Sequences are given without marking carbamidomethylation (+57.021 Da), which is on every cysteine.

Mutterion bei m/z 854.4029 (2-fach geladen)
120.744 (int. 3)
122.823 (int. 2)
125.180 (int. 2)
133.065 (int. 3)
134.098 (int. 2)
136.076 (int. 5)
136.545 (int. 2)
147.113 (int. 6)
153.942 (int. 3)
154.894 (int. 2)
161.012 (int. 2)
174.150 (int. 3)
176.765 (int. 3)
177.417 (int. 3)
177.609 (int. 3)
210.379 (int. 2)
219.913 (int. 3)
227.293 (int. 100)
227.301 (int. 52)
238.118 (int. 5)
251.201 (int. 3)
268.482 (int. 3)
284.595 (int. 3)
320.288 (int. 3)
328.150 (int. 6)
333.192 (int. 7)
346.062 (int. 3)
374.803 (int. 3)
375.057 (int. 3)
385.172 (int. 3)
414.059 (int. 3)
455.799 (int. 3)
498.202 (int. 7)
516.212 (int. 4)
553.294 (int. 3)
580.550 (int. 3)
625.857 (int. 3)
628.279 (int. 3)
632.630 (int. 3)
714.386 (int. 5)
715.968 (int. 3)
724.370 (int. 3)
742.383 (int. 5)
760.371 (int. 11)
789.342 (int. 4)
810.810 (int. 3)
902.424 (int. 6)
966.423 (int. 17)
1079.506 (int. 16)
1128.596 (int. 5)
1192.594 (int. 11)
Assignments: y1 = 147.113; internal-PTE = 328.150; y2 = 333.192; internal-GPTE = 385.172; b5-H2O = 498.202; b5 = 516.212; a7 = 714.386; b7-H2O = 724.370; b7 = 742.383; y12++ = 760.371; y6-CH4SO = 789.342; y7-CH4SO = 902.424; y7 = 966.423; y8 = 1079.506; y9-CH4SO = 1128.596; y9 = 1192.594
Proposed peptides:
1. MGPTELLIEM[Oxidation]EDWK [0.90]
Molecular formula: C75H118N16O25S2
Calculated mass: 1706.7895 Da
Error: +1.0 ppm
Bond coverage: 6 of 13
Protein match: Fibrinogen beta chain (FGB, P02675)
Protein's organism: Homo sapiens
Neutral mass: 1706.791 Da

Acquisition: Sample from Homo sapiens. Cleavage enzyme: trypsin. Instrument and fragmentation method: Orbitrap Exploris 480, HCD.